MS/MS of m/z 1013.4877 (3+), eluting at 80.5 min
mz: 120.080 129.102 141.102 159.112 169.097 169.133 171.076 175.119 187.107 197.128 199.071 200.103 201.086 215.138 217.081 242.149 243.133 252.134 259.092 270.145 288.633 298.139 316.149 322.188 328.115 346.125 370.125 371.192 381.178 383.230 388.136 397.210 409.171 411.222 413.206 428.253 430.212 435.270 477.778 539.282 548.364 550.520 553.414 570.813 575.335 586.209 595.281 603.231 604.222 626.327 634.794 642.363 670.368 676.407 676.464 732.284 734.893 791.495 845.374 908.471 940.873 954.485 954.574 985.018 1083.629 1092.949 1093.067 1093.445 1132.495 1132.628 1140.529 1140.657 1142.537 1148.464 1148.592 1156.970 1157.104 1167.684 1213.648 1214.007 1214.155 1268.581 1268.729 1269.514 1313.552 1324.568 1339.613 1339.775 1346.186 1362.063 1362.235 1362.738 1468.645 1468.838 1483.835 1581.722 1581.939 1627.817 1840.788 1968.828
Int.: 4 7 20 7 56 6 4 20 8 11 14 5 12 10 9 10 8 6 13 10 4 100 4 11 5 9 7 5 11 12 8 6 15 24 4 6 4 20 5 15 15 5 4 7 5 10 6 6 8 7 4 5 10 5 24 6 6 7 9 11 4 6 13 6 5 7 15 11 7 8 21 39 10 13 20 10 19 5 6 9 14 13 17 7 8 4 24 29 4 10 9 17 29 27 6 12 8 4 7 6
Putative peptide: VSEPAEIQSEEEEIEAQGEYDKLLFR
Confidence in the match: 0.90
Mods: none
Molecular formula: C132H204N32O50
Theoretical neutral mass: 3037.4404 Da
Precursor error: +0.3 ppm
Matched intensity: 32%
Cleavages seen: 10 of 25
Neutral mass: 3037.441 Da
Assigned peaks:
- 298.139: b3-H2O
- 169.097: b2-H2O
- 676.464: y5
- 411.222: internal-PAEI
- 175.119: y1
- 435.270: y3
- 539.282: internal-PAEIQ
- 548.364: y4
- 322.188: y2
- 346.125: internal-SEE
- 187.107: b2
- 388.136: internal-EEE
- 570.813: y9++
- 159.112: a2
- 370.125: internal-EEE-H2O
- 626.327: y10-NH3++
- 595.281: b6-H2O
- 477.778: y7++
- 328.115: internal-SEE-H2O
- 371.192: internal-EIQ
- 413.206: b4
- 120.080: Imm-F
- 316.149: b3

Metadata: Organism(s): Homo sapiens. Experimental condition: clinical group: histologically normal; time: adult; material: frontal cortex; extract: basic reversed-phase peptide fractionation; method: basic reversed-phase fractionation, LTQ Orbitrap Elite; fraction: 23. MS2 fragmentation method: HCD.